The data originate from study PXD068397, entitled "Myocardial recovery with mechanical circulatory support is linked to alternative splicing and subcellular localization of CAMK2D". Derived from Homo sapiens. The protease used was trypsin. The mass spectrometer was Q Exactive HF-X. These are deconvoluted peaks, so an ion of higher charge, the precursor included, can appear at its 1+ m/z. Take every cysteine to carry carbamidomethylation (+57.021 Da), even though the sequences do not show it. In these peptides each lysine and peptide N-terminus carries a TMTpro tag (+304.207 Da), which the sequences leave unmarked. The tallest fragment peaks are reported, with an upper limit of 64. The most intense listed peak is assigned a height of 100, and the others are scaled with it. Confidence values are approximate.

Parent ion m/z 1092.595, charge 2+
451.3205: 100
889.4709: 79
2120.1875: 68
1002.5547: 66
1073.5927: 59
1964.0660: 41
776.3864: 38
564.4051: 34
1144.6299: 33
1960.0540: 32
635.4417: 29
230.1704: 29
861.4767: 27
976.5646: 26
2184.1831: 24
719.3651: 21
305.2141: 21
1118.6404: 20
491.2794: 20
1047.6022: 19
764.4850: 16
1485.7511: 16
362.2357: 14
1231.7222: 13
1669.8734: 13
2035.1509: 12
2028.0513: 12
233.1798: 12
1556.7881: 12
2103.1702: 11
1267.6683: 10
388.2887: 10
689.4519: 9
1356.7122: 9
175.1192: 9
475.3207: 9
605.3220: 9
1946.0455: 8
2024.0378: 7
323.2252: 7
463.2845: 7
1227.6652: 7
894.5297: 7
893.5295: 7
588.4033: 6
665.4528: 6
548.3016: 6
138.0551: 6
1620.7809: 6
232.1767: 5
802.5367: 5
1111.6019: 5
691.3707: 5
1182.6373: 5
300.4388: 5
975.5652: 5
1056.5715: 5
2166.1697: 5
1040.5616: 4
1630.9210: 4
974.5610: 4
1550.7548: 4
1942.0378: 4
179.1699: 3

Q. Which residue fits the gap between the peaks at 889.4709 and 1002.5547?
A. The distance between the peaks is 113.0838, which fits the residue mass of leucine or isoleucine (L/I), 113.0841.

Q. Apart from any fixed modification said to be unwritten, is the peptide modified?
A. The answer is yes: oxidation on M11.

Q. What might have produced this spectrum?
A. GEGGNGLLAAM[+15.9949]EEAIK
Assignment confidence: 0.99

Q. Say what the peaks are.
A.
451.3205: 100 y1+
889.4709: 79 b7+
2120.1875: 68 ?
1002.5547: 66 b8+
1073.5927: 59 b9+
1964.0660: 41 ?
776.3864: 38 b6+
564.4051: 34 y2+
1144.6299: 33 b10+
1960.0540: 32 ?
635.4417: 29 y3+
230.1704: 29 ?
861.4767: 27 a7+
976.5646: 26 y6-CH4SO+
2184.1831: 24 precursor+
719.3651: 21 b5+
305.2141: 21 whole tag
1118.6404: 20 y8-CH4SO+
491.2794: 20 b2+
1047.6022: 19 y7-CH4SO+
764.4850: 16 y4+
1485.7511: 16 b13-CH4SO+
362.2357: 14 b1+
1231.7222: 13 y9-CH4SO+
1669.8734: 13 b15-CH4SO+
2035.1509: 12 ?
2028.0513: 12 ?
233.1798: 12 ?
1556.7881: 12 b14-CH4SO+
2103.1702: 11 ?
1267.6683: 10 ?
388.2887: 10 ?
689.4519: 9 ?
1356.7122: 9 b12-CH4SO+
175.1192: 9 ?
475.3207: 9 ?
605.3220: 9 b4+
1946.0455: 8 ?
2024.0378: 7 ?
323.2252: 7 ?
463.2845: 7 a2+
1227.6652: 7 b11-CH4SO+
894.5297: 7 y5+ 13C
893.5295: 7 y5+
588.4033: 6 ?
665.4528: 6 ?
548.3016: 6 b3+
138.0551: 6 ?
1620.7809: 6 b14+
232.1767: 5 ?
802.5367: 5 ?
1111.6019: 5 y7+
691.3707: 5 a5+
1182.6373: 5 y8+
300.4388: 5 ?
975.5652: 5 a8+ 13C
1056.5715: 5 b9-NH3+
2166.1697: 5 ?
1040.5616: 4 y6+
1630.9210: 4 ?
974.5610: 4 a8+
1550.7548: 4 ?
1942.0378: 4 ?
179.1699: 3 ?

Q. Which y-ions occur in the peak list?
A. y1, y2, y3, y4, y5, y6, y7 and y8.

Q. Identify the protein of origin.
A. Ryanodine receptor 2 (RYR2, Q92736), residues 2337 to 2352.